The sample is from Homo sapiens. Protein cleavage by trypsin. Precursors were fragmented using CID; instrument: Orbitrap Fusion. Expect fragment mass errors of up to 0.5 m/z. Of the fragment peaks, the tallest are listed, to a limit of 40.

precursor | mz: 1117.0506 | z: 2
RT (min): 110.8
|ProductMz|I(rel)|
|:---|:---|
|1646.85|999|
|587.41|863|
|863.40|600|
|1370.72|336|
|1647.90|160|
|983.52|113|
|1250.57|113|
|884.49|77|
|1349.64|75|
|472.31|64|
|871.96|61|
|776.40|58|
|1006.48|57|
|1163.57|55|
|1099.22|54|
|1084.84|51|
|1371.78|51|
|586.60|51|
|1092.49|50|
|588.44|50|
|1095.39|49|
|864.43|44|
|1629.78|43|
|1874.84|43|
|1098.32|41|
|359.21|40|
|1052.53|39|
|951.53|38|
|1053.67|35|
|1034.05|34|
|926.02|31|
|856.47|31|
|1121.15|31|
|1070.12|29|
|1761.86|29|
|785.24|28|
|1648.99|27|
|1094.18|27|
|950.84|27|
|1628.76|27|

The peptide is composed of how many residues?
19 residues.

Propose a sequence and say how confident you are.
[TMT6plex]-ELDPSLVSANDSPSGMQTR (99%)

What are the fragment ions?
- 359.21: b(1)
- 472.31: b(2)
- 587.41: b(3)
- 588.44: b(3) isotope
- 776.40: y(7)
- 856.47: a(6)
- 863.40: y(8)
- 864.43: y(8) isotope
- 884.49: b(6)
- 983.52: b(7)
- 1052.53: b(8)-H2O
- 1092.49: y(10)
- 1163.57: y(11)
- 1250.57: y(12)
- 1349.64: y(13)
- 1370.72: b(11)
- 1371.78: b(11) isotope
- 1628.76: y(16)-H2O
- 1629.78: y(16)-NH3
- 1646.85: y(16)
- 1647.90: y(16) isotope
- 1761.86: y(17)
- 1874.84: y(18)

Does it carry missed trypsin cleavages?
No, none.

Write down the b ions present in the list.
b1, b2, b3, b6, b7 and b11.

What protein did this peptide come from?
Telomere-associated protein RIF1 (RIF1, Q5UIP0), residues 2150 to 2168.

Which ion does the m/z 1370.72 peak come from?
It is b(11) at m/z 1370.72: the first 11 residues (ELDPSLVSAND), charge 1+.